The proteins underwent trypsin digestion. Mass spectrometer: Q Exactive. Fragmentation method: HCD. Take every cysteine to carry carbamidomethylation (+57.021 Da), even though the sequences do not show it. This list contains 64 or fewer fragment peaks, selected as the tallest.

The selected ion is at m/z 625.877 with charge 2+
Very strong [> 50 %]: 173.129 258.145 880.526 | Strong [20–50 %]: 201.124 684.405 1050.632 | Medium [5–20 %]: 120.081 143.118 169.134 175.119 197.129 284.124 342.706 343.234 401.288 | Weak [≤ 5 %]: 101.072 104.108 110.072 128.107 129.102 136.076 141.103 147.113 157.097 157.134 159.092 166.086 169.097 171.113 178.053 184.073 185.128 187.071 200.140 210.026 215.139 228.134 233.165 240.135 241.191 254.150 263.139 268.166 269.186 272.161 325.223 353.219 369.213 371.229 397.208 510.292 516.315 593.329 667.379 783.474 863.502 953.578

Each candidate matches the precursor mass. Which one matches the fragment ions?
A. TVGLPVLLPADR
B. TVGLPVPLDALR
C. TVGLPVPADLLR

Choice C, TVGLPVPADLLR.

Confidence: 99%
What each peak is:
y8: 880.526
b3: 258.145
a2: 173.129
b2: 201.124
y6: 684.405
y10: 1050.632
a4: 343.234
internal PV-CO: 169.134
y3: 401.288
y1: 175.119
y6 2+: 342.706
internal PV: 197.129
internal GL-CO: 143.118
internal PAD: 284.124
internal PADL: 397.208
internal VG-CO: 129.102
y6-NH3: 667.379
b4: 371.229
y7: 783.474
y8-NH3: 863.502
b3-H2O: 240.135
internal PADLL: 510.292
y4: 516.315
internal GLP: 268.166
b4-H2O: 353.219
internal VG: 157.097
internal PA: 169.097
internal GL: 171.113
internal AD: 187.071
internal PVPADL: 593.329
internal PA-CO: 141.103